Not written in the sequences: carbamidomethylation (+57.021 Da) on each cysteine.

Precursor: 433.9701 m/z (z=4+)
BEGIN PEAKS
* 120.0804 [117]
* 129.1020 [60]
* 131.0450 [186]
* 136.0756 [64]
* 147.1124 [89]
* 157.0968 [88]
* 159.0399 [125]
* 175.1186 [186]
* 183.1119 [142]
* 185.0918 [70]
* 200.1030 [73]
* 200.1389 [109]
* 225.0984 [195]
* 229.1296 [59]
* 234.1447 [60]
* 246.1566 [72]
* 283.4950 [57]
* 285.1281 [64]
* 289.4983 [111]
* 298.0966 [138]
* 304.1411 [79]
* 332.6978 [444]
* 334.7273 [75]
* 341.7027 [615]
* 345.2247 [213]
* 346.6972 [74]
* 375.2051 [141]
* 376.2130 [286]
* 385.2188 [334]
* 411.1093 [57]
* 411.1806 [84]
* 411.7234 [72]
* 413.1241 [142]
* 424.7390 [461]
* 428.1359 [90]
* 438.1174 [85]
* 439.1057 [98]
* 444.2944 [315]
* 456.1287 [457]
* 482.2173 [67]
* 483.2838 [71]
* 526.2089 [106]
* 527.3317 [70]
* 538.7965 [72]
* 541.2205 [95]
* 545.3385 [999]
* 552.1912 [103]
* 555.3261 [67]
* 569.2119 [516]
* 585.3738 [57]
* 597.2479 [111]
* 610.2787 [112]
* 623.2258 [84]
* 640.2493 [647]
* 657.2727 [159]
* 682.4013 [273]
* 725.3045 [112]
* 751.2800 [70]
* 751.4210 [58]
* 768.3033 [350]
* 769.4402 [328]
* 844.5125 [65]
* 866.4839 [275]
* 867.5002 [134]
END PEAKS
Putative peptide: [+43.0058]-DCHLAQVPSHTVVAR
Certainty: very likely
Elemental formula: C72H117N25O23S | Precursor error: +2.2 ppm | Explained intensity: 77% | Backbone bonds with an ion: 13 of 14 | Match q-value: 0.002 | Protein: Serotransferrin (TF, P02787) | Species: Homo sapiens | Order taken from the database: C2-H3
Ions assigned:
BEGIN PEAKS
* 120.0804 [117] (?)
* 129.1020 [60] (?)
* 131.0450 [186] (a1)
* 136.0756 [64] (?)
* 147.1124 [89] (?)
* 157.0968 [88] (int(PS-CO))
* 159.0399 [125] (b1)
* 175.1186 [186] (y1)
* 183.1119 [142] (?)
* 185.0918 [70] (int(PS))
* 200.1030 [73] (int(AQ))
* 200.1389 [109] (?)
* 225.0984 [195] (int(SH))
* 229.1296 [59] (y2-NH3)
* 234.1447 [60] (?)
* 246.1566 [72] (y2)
* 283.4950 [57] (?)
* 285.1281 [64] (?)
* 289.4983 [111] (y8^3)
* 298.0966 [138] (int(CH))
* 304.1411 [79] (?)
* 332.6978 [444] (y6-H2O^2)
* 334.7273 [75] (?)
* 341.7027 [615] (y6^2)
* 345.2247 [213] (y3)
* 346.6972 [74] (?)
* 375.2051 [141] (?)
* 376.2130 [286] (y7-H2O^2)
* 385.2188 [334] (y7^2)
* 411.1093 [57] (?)
* 411.1806 [84] (int(CHL))
* 411.7234 [72] (?)
* 413.1241 [142] (?)
* 424.7390 [461] (y8-H2O^2)
* 428.1359 [90] (a3)
* 438.1174 [85] (b3-H2O)
* 439.1057 [98] (?)
* 444.2944 [315] (y4)
* 456.1287 [457] (b3)
* 482.2173 [67] (int(CHLA))
* 483.2838 [71] (y9^2)
* 526.2089 [106] (?)
* 527.3317 [70] (y5-H2O)
* 538.7965 [72] (y10-NH3^2)
* 541.2205 [95] (a4)
* 545.3385 [999] (y5)
* 552.1912 [103] (?)
* 555.3261 [67] (?)
* 569.2119 [516] (b4)
* 585.3738 [57] (?)
* 597.2479 [111] (?)
* 610.2787 [112] (?)
* 623.2258 [84] (?)
* 640.2493 [647] (b5)
* 657.2727 [159] (?)
* 682.4013 [273] (y6)
* 725.3045 [112] (?)
* 751.2800 [70] (b6-NH3)
* 751.4210 [58] (y7-H2O)
* 768.3033 [350] (b6)
* 769.4402 [328] (y7)
* 844.5125 [65] (?)
* 866.4839 [275] (y8)
* 867.5002 [134] (?)
END PEAKS

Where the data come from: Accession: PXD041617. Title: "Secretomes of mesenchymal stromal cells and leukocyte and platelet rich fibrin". Organism of origin: Homo sapiens. Experimental condition: material: L-PRF conditioned medium; extract: conditioned medium, 3 kDa ultrafiltration. Digestion enzyme: trypsin. Precursors were fragmented using HCD; instrument: LTQ Orbitrap Elite.